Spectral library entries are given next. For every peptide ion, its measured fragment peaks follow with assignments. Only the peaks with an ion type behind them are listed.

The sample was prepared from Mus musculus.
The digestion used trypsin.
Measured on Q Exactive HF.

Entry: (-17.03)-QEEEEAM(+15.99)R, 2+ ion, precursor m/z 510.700
102.055 = 564 Imm-E
175.119 = 441 y1
213.087 = 399 a2
241.082 = 999 b2
258.156 = 100 y2-CH4SO
259.092 = 237 internal-EE
322.154 = 226 y2
329.193 = 308 y3-CH4SO
352.113 = 237 b3-H2O
370.123 = 252 b3
393.191 = 504 y3
458.236 = 443 y4-CH4SO
522.234 = 586 y4
587.277 = 310 y5-CH4SO
651.274 = 239 y5
716.318 = 74 y6-CH4SO
780.324 = 66 y6
Est. probability: 0.99

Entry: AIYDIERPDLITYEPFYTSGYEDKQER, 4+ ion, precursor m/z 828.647
120.081 = 358 Imm-F
136.076 = 584 Imm-Y
157.133 = 999 a2
185.128 = 333 b2
201.123 = 66 internal-DI-CO
217.134 = 73 internal-PF-CO
229.118 = 202 internal-DI
237.123 = 73 internal-TY-CO
245.128 = 130 internal-PF
265.117 = 60 internal-TY
293.114 = 47 internal-YE
432.220 = 39 y3
463.218 = 59 b4
512.739 = 57 y8++
556.252 = 43 y9++
560.313 = 68 y4
606.780 = 39 y10++
688.309 = 234 y11++
804.380 = 41 y6
810.370 = 698 y13++
865.885 = 124 y14-H2O++
874.891 = 52 y14++
950.457 = 64 y23+++
956.425 = 50 y15++
1006.944 = 126 y16++
1024.463 = 71 y8
1043.153 = 203 y25+++
1111.499 = 187 y9
1186.608 = 56 b10
1212.545 = 200 y10
1375.606 = 152 y11
1619.726 = 168 y13
Est. probability: 0.99